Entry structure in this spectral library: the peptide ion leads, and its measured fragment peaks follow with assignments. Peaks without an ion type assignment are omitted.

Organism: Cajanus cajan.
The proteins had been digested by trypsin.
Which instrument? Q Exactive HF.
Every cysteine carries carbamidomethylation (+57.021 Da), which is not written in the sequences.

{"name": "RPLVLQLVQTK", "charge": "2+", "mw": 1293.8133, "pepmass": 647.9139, "mz": [130.086, 147.113, 230.150, 248.161, 354.232, 358.208, 359.191, 376.219, 410.773, 466.315, 579.398, 638.907, 639.402, 707.456, 792.548, 820.542, 891.616, 919.609, 1019.679, 1047.668, 1120.715, 1148.719], "ab": [23.8, 44.2, 17.0, 56.9, 18.3, 23.7, 27.5, 16.1, 23.1, 14.5, 15.5, 8.7, 19.8, 72.2, 40.0, 89.0, 52.1, 100.0, 31.3, 50.0, 18.3, 16.1], "annotation": ["y1-NH3", "y1", "y2-H2O", "y2", "b6^2", "y3-H2O", "y3-NH3", "y3", "b7^2", "b4", "b5", "prec-H2O^2", "prec-NH3^2", "b6", "a7", "b7", "a8", "b8", "a9", "b9", "y10-H2O", "b10"]}
Reliability: 0.99

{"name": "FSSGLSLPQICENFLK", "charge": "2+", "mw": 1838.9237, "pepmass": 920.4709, "mz": [147.113, 207.113, 217.096, 232.093, 235.108, 258.145, 260.196, 339.203, 345.177, 379.160, 404.123, 464.250, 474.235, 492.244, 499.233, 521.309, 551.192, 561.268, 628.273, 742.316, 810.382, 923.466, 1034.495, 1131.556, 1148.577, 1261.672, 1348.690], "ab": [4.5, 6.0, 5.3, 3.6, 4.2, 5.2, 3.3, 12.5, 6.1, 6.2, 4.5, 6.1, 4.2, 4.3, 4.6, 5.6, 4.8, 3.7, 5.1, 6.1, 20.3, 13.7, 3.8, 11.1, 100.0, 4.2, 14.3], "annotation": ["y1", "a2", "b2-H2O", "int(SSG)", "b2", "int(SGL)", "y2", "int(LPQ)", "int(SSGL)", "b4", "int(CEN)", "a5", "b5-H2O", "b5", "int(PQIC)", "y4", "int(CENF)", "b6-H2O", "int(PQICE)", "int(PQICEN)", "y6", "y7", "y8-NH3", "y9-NH3", "y9", "y10", "y11"]}
Reliability: 0.99

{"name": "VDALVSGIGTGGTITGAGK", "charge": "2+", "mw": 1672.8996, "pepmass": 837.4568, "mz": [157.133, 185.128, 186.124, 187.071, 187.108, 204.134, 215.102, 258.145, 272.161, 275.171, 284.197, 286.139, 300.155, 332.192, 357.212, 371.228, 381.213, 399.223, 415.229, 433.240, 470.296, 498.291, 546.324, 638.352, 642.345, 647.371, 704.391, 761.413, 862.460, 901.477, 919.483, 1032.568, 1071.576, 1089.588, 1158.611, 1176.620, 1257.677, 1275.690], "ab": [6.7, 7.0, 3.6, 7.0, 7.7, 9.7, 42.3, 6.4, 4.1, 6.0, 5.5, 100.0, 39.3, 20.7, 6.6, 28.9, 4.1, 44.6, 5.7, 42.2, 4.8, 4.7, 13.2, 3.8, 7.3, 6.0, 14.2, 27.6, 18.7, 13.6, 89.2, 14.5, 3.8, 36.7, 15.6, 87.2, 3.9, 27.6], "annotation": ["int(AL-CO)", "int(AL)", "y2-H2O", "int(DA)", "a2", "y2", "b2", "a3", "int(IGT)", "y3", "int(ALV)", "b3", "int(DAL)", "y4", "int(LVSG)", "a4", "y9^2", "b4", "y5-H2O", "y5", "a5", "b5", "y6", "y15^2", "b7", "y7", "y8", "y9", "y10", "y11-H2O", "y11", "y12", "y13-H2O", "y13", "y14-H2O", "y14", "y15-H2O", "y15"]}
Reliability: 0.99

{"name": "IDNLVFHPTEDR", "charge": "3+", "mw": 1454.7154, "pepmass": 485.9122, "mz": [175.119, 200.139, 201.123, 211.108, 228.134, 229.118, 230.077, 235.119, 257.139, 285.134, 290.145, 315.166, 327.202, 343.161, 377.677, 384.203, 419.188, 442.226, 443.176, 520.236, 599.279, 600.263, 617.289, 754.347, 901.417, 1000.483], "ab": [31.7, 18.3, 13.9, 2.3, 10.4, 13.3, 35.8, 7.0, 7.1, 18.1, 13.0, 6.1, 2.9, 25.8, 10.2, 6.9, 2.4, 6.5, 3.0, 7.5, 6.5, 7.8, 100.0, 31.8, 52.7, 19.7], "annotation": ["y1", "int(NL-CO)", "a2", "b2-H2O", "int(NL)", "b2", "int(DN)", "int(HP)", "int(FH-CO)", "int(FH)", "y2", "a3", "int(NLV)", "b3", "y6^2", "int(VFH)", "y3", "int(DNLV)", "int(PTED)", "y4", "y5-H2O", "y5-NH3", "y5", "y6", "y7", "y8"]}
Reliability: 0.99

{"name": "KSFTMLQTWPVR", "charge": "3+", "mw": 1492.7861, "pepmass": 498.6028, "mz": [157.108, 158.092, 159.092, 169.134, 175.119, 186.124, 197.129, 216.135, 233.096, 257.161, 274.187, 318.145, 336.155, 345.191, 353.230, 354.213, 363.202, 371.240, 384.712, 446.240, 464.252, 557.320, 577.280, 595.290, 658.367, 680.383, 690.366, 708.374, 768.416, 769.402, 786.425, 836.432, 881.500, 899.509, 919.473, 937.483], "ab": [2.1, 3.0, 49.4, 12.6, 42.2, 8.2, 9.8, 2.7, 2.3, 2.6, 9.1, 7.2, 7.5, 5.6, 2.5, 23.1, 2.0, 100.0, 2.5, 11.4, 6.2, 34.2, 15.0, 29.5, 56.5, 6.3, 7.1, 14.6, 8.5, 16.4, 10.6, 5.9, 6.9, 2.4, 2.8, 2.6], "annotation": ["y1-H2O", "y1-NH3", "imm. W", "int(PV-CO)", "y1", "y3^2", "int(PV)", "b2", "int(TM)", "y2-NH3", "y2", "int(SFT-H2O)", "int(SFT)", "b3-H2O", "y3-H2O", "y3-NH3", "b3", "y3", "y6-H2O^2", "b4-H2O", "b4", "y4", "b5-H2O", "b5", "y5", "a6", "b6-H2O", "b6", "y6-H2O", "y6-NH3", "y6", "b7", "y7-H2O", "y7", "b8-H2O", "b8"]}
Reliability: 0.99